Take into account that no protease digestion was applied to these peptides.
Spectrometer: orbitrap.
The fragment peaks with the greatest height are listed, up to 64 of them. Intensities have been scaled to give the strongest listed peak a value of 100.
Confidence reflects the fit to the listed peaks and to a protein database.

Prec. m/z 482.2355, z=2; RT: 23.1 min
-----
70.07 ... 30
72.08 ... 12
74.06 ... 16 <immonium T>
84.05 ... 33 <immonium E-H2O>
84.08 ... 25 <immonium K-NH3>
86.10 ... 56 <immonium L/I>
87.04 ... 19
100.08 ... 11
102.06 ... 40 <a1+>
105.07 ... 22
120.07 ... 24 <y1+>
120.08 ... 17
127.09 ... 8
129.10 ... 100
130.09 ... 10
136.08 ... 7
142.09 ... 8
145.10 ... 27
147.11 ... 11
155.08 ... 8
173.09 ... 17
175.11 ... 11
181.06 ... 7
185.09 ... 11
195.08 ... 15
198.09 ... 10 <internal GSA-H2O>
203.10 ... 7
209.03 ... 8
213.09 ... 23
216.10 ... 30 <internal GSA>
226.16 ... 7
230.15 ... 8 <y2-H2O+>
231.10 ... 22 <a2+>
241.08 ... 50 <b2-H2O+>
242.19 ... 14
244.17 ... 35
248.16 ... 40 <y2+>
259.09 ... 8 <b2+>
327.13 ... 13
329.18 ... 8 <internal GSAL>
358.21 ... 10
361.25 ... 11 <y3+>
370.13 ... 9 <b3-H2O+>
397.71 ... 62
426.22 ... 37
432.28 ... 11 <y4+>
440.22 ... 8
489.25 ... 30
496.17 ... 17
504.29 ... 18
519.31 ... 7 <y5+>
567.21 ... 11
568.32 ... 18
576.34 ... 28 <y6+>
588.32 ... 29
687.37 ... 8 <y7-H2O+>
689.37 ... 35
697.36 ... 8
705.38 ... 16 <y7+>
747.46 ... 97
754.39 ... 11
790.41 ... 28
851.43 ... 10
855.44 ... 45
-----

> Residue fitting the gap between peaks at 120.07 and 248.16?
The spacing comes out at 128.09. That corresponds to lysine (K), residue mass 128.09.

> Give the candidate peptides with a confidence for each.
  EEEGSALKT - 0.99
Probably co-isolated: ATTTVMNPK/2 at m/z 481.75, with 147.11 y1+; 173.09 b2+; 244.17 y2+; 358.21 y3+; 489.25 y4+; 588.32 y5+; 689.37 y6+; 790.41 y7+